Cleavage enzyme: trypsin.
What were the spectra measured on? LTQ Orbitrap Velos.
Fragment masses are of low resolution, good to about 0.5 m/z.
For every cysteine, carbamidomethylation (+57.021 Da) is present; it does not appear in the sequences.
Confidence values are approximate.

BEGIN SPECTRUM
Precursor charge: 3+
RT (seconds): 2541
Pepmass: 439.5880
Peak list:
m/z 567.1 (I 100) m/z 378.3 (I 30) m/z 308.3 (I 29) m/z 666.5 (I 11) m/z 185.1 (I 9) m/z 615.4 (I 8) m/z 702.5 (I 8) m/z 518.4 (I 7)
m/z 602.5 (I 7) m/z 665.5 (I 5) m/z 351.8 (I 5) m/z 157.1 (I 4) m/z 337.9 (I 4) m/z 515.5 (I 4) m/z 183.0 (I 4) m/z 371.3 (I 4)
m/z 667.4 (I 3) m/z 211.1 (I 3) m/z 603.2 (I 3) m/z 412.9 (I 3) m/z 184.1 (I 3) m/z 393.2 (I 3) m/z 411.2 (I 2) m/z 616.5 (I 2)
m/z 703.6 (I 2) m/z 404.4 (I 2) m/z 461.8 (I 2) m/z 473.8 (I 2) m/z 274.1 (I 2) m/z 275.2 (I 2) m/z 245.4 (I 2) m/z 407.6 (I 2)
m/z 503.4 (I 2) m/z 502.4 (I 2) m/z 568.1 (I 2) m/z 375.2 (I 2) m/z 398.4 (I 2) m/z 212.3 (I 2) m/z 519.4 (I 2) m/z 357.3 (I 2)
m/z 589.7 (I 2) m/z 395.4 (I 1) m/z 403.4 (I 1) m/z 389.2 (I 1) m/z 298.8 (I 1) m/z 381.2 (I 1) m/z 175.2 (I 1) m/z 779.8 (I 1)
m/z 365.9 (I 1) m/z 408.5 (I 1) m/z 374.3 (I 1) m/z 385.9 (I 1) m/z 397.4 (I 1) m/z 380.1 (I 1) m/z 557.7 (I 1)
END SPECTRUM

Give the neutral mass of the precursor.
Taking the proton mass 1.00728 off the m/z and then multiplying by 3 gives 1315.742 Da.

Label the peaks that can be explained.
mz,ion
274.1,y2 +VR
371.3,y3 +P
615.4,y5 +PM[Oxidation]
393.2,y7^2+ +AV
461.8,y8^2+ +H
567.1,y10^2+ +PL
378.3,y10^3+
602.5,y11^2+ +A
185.1,b2 +IA
702.5,b7
351.8,b7^2+
473.8,b9^2+ +PM[Oxidation]
308.3,y5^2+ or y8^3+
616.5,y5 isotope
703.6,b7 isotope

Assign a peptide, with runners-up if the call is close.
IAPLHAVPM[Oxidation]PVR [very high]

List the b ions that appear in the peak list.
b2, b7 and b9.

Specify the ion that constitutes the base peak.
Identity of m/z 567.1: y10^2+ - the last 10 residues (PLHAVPMPVR), charge 2+.

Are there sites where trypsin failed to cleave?
Zero.